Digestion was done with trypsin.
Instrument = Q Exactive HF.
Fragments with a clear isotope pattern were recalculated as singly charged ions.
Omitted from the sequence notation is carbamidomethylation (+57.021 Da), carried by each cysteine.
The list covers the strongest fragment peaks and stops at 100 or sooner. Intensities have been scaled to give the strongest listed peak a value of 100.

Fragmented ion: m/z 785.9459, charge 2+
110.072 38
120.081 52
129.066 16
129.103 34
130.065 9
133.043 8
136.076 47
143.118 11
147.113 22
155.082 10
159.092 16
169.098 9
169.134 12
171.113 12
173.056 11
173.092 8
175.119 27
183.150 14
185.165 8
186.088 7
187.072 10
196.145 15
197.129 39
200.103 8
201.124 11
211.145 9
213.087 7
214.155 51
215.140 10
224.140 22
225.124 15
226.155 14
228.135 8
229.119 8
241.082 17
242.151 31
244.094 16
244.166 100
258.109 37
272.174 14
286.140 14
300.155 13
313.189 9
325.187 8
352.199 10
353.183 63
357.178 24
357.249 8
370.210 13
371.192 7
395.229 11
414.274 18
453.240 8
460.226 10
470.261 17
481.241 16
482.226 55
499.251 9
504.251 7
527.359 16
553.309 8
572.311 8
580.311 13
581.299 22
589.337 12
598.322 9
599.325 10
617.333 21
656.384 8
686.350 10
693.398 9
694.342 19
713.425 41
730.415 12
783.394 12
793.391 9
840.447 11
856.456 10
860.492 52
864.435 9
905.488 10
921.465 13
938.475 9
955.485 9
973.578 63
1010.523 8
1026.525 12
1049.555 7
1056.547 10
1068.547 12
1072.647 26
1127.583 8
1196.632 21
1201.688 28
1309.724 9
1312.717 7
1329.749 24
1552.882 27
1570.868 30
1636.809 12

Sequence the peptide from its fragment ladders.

In neutral form, the 2+ precursor at m/z 785.9459 has a mass of 1569.877 Da.

y ions in order from the C-terminus, measured from water plus a proton (19.018):
y1 147.113: +128.095 = K
y2 244.166: +97.053 = P
y3 357.249: +113.083 = L/I
y4 414.274: +57.025 = G
y5 527.359: +113.085 = L/I
y ion 713.425: +186.066 = perhaps W, or A + D, or E + G (order unknown)
y ion 860.492: +147.067 = F
y ion 973.578: +113.086 = L/I
y ion 1072.647: +99.069 = V
y ion 1201.688: +129.041 = E
y ion 1329.749: +128.061 = Q
Spacing between the final y ion and MH+: 241.14 = perhaps L/I + Q (order unknown)

Starting from a proton (1.007), the b series reads from the N-terminus:
b2 242.151: +241.144 = perhaps L/I + Q (order unknown)
b3 370.210: +128.059 = Q
b4 499.251: +129.041 = E
b5 598.322: +99.071 = V

Together the steps give [gap 241.144]QEVLF[gap 186.066]LGLPK, with each open stretch written as its mass. Mass does not tell L from I, so L stands for either.

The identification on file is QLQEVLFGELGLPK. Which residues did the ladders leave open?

- QL: calculated 241.143, observed 241.144
- GE: calculated 186.064, observed 186.066
Calculated mass 1569.877 Da; observed 1569.877 Da.

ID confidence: 99%
Peaks accounted for: y1+ +K 147.11, y2+ +P 244.17, y3+ +L 357.25, y4+ +G 414.27, y5+ +L 527.36, y7+ +GE 713.43, y8+ +F 860.49, y9+ +L 973.58, y10+ +V 1072.65, y11+ +E 1201.69, y12+ +Q 1329.75, b2+ +QL 242.15, b3+ +Q 370.21, b4+ +E 499.25, b5+ +V 598.32, y1-H2O+ 129.10, y2-H2O+ 226.16, y12-NH3+ 1312.72, b2-H2O+ 224.14, b2-NH3+ 225.12, b3-H2O+ 352.20, b3-NH3+ 353.18, b4-H2O+ 481.24, b4-NH3+ 482.23, b5-H2O+ 580.31, b5-NH3+ 581.30, b6-H2O+ 693.40, b9-H2O+ 1026.53, b11-H2O+ 1196.63, b12-H2O+ 1309.72, a2+ 214.16, internal-LG-CO 143.12, internal-LG 171.11, internal-LP-CO 183.15, internal-GE 187.07, internal-EV-CO 201.12, internal-LP 211.15, internal-EV 229.12, internal-QE 258.11, internal-GEL 300.16, internal-QEV 357.18, internal-LQE 371.19, internal-LQEV 470.26, F immonium 120.08